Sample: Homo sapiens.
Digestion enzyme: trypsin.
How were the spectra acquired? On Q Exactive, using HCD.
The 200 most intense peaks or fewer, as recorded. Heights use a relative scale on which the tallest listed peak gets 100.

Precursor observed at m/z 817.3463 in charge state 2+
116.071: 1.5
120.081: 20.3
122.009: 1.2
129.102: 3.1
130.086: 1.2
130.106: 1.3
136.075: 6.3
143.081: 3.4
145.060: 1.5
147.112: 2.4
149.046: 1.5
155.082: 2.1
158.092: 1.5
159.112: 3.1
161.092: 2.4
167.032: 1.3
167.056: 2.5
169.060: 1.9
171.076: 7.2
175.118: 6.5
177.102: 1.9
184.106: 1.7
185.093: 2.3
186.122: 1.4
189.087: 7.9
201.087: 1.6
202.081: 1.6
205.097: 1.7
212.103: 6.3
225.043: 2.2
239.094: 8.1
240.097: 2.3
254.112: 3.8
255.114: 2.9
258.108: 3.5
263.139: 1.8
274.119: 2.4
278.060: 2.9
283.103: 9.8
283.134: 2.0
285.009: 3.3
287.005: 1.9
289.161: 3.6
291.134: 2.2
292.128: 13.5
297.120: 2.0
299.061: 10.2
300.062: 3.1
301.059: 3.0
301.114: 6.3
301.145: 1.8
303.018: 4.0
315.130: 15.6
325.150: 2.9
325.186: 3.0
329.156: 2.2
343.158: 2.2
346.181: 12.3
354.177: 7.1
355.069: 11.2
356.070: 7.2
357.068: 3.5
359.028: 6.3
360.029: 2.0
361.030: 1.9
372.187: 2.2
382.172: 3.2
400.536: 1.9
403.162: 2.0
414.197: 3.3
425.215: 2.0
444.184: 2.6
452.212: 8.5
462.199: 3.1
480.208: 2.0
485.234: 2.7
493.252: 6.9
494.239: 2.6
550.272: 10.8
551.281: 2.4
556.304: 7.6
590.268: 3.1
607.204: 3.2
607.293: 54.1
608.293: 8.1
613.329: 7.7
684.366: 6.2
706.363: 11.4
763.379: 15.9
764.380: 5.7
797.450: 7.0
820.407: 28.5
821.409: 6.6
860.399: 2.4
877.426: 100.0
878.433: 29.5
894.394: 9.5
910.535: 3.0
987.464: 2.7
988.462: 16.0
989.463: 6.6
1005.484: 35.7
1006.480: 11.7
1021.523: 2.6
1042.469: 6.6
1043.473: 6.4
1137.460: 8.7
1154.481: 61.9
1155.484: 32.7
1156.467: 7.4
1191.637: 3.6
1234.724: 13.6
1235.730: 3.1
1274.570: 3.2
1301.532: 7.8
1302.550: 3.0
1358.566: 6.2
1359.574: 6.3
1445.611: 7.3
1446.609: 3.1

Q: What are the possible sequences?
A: STSGFC[Methylthio]QGGGVGGFGGGR
Assignment confidence: almost certain

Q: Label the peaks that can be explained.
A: y11 (877.426), y13 (1154.481), y7 (607.293), y12 (1005.484), y13 isotope (1155.484), y11 isotope (878.433), y10 (820.407), Imm-F (120.081), y12-NH3 (988.462), y9 (763.379), b4-H2O (315.130), SGF internal (292.128), y4 (346.181), y12 isotope (1006.480), y8 (706.363), y6 (550.272), y13-NH3 (1137.460), a5 (452.212), y7 isotope (608.293), b2 (189.087), y14 (1301.532), y16 (1445.611), b2-H2O (171.076), y5 (493.252), y10 isotope (821.409), y12-NH3 isotope (989.463), y1 (175.118), y15 isotope (1359.574), y15 (1358.566), y9 isotope (764.380), y3 (289.161), b3-H2O (258.108), y16 isotope (1446.609), b5-H2O (462.199), y7-NH3 (590.268), C[Methylthio]Q internal (278.060), y11-NH3 (860.399), a2 (161.092), SGF-H2O internal (274.119), y4-NH3 (329.156), b5 (480.208), GF-CO internal (177.102), GF internal (205.097), y1-NH3 (158.092), SG internal (145.060)

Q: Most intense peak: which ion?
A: The peak at m/z 877.426 is the ion y11, which here means the last 11 residues (GGGVGGFGGGR), charge 1+.

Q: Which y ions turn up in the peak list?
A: y1, y3, y4, y5, y6, y7, y8, y9, y10, y11, y12, y13, y14, y15 and y16.